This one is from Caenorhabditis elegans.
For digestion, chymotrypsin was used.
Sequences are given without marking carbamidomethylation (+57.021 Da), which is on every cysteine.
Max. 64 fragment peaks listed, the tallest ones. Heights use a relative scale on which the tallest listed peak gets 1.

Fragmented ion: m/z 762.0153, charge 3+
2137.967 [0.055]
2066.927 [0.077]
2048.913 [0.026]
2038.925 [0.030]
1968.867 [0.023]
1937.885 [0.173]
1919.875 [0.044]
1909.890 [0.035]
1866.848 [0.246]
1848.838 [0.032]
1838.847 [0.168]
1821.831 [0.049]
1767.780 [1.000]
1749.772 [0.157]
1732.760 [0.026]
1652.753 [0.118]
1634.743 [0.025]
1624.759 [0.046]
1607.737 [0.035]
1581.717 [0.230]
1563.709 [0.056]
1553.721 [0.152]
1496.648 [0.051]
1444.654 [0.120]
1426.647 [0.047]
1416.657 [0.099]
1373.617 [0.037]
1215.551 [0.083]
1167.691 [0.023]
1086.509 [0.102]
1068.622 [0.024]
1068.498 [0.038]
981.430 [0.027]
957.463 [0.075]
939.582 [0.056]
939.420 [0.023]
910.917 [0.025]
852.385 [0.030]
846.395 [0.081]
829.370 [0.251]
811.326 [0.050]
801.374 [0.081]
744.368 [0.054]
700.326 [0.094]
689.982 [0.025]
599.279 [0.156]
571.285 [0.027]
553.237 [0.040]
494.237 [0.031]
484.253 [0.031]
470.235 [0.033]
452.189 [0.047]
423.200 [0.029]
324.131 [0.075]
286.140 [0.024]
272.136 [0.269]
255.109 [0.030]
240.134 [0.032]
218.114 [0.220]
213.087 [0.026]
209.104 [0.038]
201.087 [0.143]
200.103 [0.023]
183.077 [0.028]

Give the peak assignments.
ion	m/z
y2-H2O	200.103
y2-NH3	201.087
internal AH	209.104
internal DP	213.087
y2	218.114
b2-NH3	255.109
b2	272.136
internal ADV	286.140
internal HAD	324.131
internal HADV	423.200
b4	470.235
a5	571.285
b5	599.279
b6	700.326
a7	801.374
b7	829.370
b8	957.463
b9-H2O	1068.498
b9	1086.509
b10	1215.551
b12	1373.617
a13	1416.657
b13-H2O	1426.647
b13	1444.654
a14	1553.721
b14-H2O	1563.709
b14	1581.717
a15	1624.759
b15-H2O	1634.743
b15	1652.753
b16-H2O	1749.772
b16	1767.780
a17	1838.847
b17-H2O	1848.838
b17	1866.848
a18	1909.890
b18-H2O	1919.875
b18	1937.885
a19	2038.925
b19-H2O	2048.913
b19	2066.927
b20	2137.967

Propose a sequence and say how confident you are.
1) RDPTETEKEETGAHADVAEAQ (99%)

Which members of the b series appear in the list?
b2, b4, b5, b6, b7, b8, b9, b10, b12, b13, b14, b15, b16, b17, b18, b19 and b20.

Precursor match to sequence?
The expected m/z is 762.0156, making the error -0.5 ppm.